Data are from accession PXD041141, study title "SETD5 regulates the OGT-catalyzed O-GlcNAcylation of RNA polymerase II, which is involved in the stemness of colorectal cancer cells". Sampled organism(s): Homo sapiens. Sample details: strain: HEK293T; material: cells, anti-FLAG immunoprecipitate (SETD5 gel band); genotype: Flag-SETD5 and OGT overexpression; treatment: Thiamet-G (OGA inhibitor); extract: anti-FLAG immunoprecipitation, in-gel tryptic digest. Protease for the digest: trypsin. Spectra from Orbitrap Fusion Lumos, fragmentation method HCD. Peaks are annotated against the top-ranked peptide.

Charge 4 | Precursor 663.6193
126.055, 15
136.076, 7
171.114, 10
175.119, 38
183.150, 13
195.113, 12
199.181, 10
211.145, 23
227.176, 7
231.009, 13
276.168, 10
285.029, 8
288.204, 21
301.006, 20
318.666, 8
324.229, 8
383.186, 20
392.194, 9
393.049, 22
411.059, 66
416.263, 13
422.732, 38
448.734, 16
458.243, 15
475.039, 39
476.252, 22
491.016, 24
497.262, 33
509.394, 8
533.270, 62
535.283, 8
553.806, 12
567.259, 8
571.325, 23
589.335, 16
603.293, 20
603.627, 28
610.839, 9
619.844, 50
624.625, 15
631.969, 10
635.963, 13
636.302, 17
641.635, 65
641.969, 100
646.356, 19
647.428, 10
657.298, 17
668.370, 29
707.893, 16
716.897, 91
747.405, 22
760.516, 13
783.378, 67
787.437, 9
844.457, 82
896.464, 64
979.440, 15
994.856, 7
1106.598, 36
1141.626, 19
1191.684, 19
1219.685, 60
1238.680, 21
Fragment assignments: {"y1 +R": 175.12, "y2 +T": 276.17, "y4 +AE": 476.25, "y5 +G": 533.27, "y6 +I": 646.36, "y7 +T": 747.41, "y8 +P": 844.46, "y8++": 422.73, "y11 +PSL": 1141.63, "y12 +P": 1238.68, "y12++": 619.84, "y13++ +P": 668.37, "y14++ +P": 716.90, "b7": 783.38, "b7++": 392.19, "b8 +L": 896.46, "b8++": 448.73, "b9++ +P": 497.26, "b10 +L": 1106.60, "b10++": 553.81, "b11 +L": 1219.69, "y4-H2O": 458.24, "y12-H2O++": 610.84, "y14-H2O++": 707.89, "b6-H2O++": 318.67, "b7-H2O++": 383.19, "a11": 1191.68, "int(IG)": 171.11, "int(LP-CO)": 183.15, "int(PP)": 195.11, "int(LL-CO)": 199.18, "int(LP)": 211.15, "int(LL)": 227.18, "int(LPL)": 324.23, "int(PPPPSL)": 589.34}
Match: RNPNATELPLLPPPPSLPTIGAETR, near certain
Formula: C118H195N33O36
Mass error: +1.4 ppm
Intensity explained: 61%
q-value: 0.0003
From protein: Histone-lysine N-methyltransferase SETD5 (SETD5, Q9C0A6)
Neutral mass: 2650.448 Da
Order not shown by the fragments: R1-E7, P15-L17, A22-E23